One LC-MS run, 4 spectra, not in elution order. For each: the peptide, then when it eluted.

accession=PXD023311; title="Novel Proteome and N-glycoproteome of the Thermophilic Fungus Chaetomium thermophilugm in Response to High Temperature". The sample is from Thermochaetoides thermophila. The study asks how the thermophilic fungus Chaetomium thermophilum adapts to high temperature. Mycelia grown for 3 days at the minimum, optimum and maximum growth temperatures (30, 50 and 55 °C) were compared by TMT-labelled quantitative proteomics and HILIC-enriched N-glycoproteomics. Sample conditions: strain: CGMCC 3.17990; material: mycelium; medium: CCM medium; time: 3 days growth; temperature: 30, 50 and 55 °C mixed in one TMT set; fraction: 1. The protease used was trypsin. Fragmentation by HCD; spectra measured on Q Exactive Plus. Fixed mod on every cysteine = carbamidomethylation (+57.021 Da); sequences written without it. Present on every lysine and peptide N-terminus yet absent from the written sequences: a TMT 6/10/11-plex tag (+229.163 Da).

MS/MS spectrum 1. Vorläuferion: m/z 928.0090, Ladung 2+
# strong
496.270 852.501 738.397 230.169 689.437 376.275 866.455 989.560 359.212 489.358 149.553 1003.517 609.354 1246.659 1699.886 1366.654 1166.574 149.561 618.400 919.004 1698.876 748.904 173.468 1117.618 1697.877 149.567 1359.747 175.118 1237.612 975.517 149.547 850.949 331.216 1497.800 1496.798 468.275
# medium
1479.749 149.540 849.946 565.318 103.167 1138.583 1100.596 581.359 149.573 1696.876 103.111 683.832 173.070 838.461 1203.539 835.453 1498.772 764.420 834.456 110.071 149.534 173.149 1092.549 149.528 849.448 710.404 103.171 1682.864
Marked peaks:
110.071 immonium H
230.169 tag ion
331.216 a1
359.212 b1
376.275 y1
468.275 a2
489.358 y2
496.270 b2
581.359 a3
609.354 b3
618.400 y3
683.832 b9²⁺
689.437 y4
710.404 a4
738.397 b4
748.904 y10²⁺
838.461 a5
852.501 y5
866.455 b5
919.004 precursor-H2O²⁺
975.517 a6
989.560 y6
1003.517 b6
1100.596 y7-NH3
1117.618 y7
1138.583 a7
1166.574 b7
1237.612 b8
1246.659 y8
1359.747 y9
1366.654 b9
1479.749 b10
1496.798 y10
1497.800 y10 13C
Match: EHLEQHYAELK - 99%
Eluted at 13.6 min

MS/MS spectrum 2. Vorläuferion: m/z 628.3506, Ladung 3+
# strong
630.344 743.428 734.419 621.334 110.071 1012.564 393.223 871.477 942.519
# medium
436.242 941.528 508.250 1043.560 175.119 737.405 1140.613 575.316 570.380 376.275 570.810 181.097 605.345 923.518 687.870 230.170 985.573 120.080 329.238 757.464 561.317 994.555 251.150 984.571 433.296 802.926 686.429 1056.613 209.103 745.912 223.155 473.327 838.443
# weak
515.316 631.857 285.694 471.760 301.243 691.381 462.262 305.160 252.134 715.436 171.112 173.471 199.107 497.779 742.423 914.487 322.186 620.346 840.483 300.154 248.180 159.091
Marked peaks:
110.071 immonium H
120.080 immonium F
159.091 immonium W
171.112 PT-CO internal
175.119 y1
181.097 PT-H2O internal
199.107 PT internal
209.103 AH internal
223.155 HL-CO internal
230.170 tag ion
251.150 HL internal
300.154 IDA internal
301.243 a1
305.160 y2-NH3
322.186 y2
329.238 b1
393.223 y3
436.242 y7²⁺
471.760 y8²⁺
508.250 y4
515.316 b2
570.810 y10²⁺
575.316 b8²⁺
621.334 y5
630.344 b3
631.857 b9²⁺
715.436 a4
734.419 y6
743.428 b4
745.912 b11²⁺
840.483 b5
871.477 y7
923.518 b6-H2O
941.528 b6
942.519 y8
984.571 a7
994.555 b7-H2O
1012.564 b7
1043.560 y9
1140.613 y10
Match: VWDLPTAHLIDAFR - 99%
Eluted at 33.2 min

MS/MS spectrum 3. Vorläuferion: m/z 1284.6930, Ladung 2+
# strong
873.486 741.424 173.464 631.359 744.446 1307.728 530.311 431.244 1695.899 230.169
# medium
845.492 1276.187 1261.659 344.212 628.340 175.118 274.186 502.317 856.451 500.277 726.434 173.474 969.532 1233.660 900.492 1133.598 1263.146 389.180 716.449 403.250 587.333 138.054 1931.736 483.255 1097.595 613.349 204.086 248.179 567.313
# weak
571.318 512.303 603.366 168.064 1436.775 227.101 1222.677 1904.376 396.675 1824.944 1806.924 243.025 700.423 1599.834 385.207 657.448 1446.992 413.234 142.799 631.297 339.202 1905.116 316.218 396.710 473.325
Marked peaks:
175.118 y1
227.101 EP internal
230.169 tag ion
274.186 y2
316.218 a1
339.202 QPL internal
344.212 b1
389.180 PYQ internal
403.250 a2
413.234 b2-H2O
431.244 b2
483.255 y4-NH3
500.277 y4
502.317 a3
512.303 b3-H2O
530.311 b3
567.313 PLQLD internal
571.318 y5
603.366 a4
613.349 b4-H2O
628.340 y6
631.359 b4
716.449 a5
726.434 b5-H2O
741.424 y7
744.446 b5
845.492 a6
856.451 y8
873.486 b6
969.532 y9
1097.595 y10
1133.598 b8
1233.660 a9
1261.659 b9
1276.187 precursor-NH3²⁺
1307.728 y12
1695.899 y15
1806.924 y16-H2O
1824.944 y16
Match: NSVTLEPYQPLQLDIGAPEVR - 99%
Eluted at 30.6 min

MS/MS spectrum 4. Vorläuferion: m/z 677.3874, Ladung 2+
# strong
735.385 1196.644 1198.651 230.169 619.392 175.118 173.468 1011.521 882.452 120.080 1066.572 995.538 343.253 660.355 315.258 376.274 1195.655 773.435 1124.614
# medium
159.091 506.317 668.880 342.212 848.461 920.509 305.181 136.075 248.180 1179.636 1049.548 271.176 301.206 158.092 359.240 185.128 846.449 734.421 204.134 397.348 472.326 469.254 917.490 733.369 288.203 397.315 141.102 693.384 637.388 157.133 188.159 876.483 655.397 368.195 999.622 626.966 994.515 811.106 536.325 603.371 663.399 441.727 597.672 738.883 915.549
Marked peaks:
120.080 immonium F
136.075 immonium Y
157.133 IA-CO internal
158.092 y1-NH3
175.118 y1
185.128 IA internal
230.169 tag ion
271.176 y2-NH3
288.203 y2
315.258 a1
342.212 y3-NH3
343.253 b1
359.240 y3
472.326 y4
506.317 b2
619.392 y5
668.880 precursor-NH3²⁺
734.421 y6
735.385 b4
848.461 y7
882.452 b5
995.538 b6
1011.521 y8
1049.548 b7-NH3
1066.572 b7
Match: IYNDFIALR - 99%
Eluted at 30.3 min